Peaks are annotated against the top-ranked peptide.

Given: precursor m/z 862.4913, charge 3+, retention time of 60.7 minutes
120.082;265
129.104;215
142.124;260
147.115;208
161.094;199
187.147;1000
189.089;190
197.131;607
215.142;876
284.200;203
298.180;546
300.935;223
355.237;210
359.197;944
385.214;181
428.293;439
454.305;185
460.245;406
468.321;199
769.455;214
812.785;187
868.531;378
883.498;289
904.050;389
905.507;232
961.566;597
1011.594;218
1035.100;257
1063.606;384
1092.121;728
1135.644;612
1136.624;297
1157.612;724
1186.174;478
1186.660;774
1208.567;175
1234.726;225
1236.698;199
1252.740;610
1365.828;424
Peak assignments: 147.12 [y1], 359.20 [y3], 769.46 [y7], 883.50 [y8], 1011.59 [y9], 1252.74 [y12], 1365.83 [y13], 868.53 [y17++], 904.05 [y18++], 961.57 [y19++], 1035.10 [y20++], 1092.12 [y22++], 1135.64 [y23++], 1236.70 [y25++], 215.14 [b2], 460.25 [b5], 1063.61 [b22++], 129.10 [y1-H2O], 1234.73 [y12-H2O], 197.13 [b2-H2O], 298.18 [b3-H2O], 385.21 [b4-H2O], 187.15 [a2], 161.09 [TS-CO internal], 189.09 [TS internal], 284.20 [GLI internal], 355.24 [IIGA internal], 120.08 [imm F]
Likeliest peptide: ITTSGGFDASGLIIGAIKNPVLTPDK, 99%
Elemental formula: C116H193N29O37
Theoretical neutral mass: 2584.4112 Da
Precursor error: +15.8 ppm
Share of listed intensity explained: 74%
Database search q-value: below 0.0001
Order not fixed by the main ion series: S10-I13, G15-I17, P20-L22, P24-D25

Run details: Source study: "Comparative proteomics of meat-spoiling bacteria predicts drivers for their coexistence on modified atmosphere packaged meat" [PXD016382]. Conditions of this sample: material: bacterial cells; medium: meat simulation medium; time: exponential growth phase. The peptides come from proteins digested with trypsin. Tandem mass spectra were obtained on Q Exactive HF-X by means of HCD fragmentation.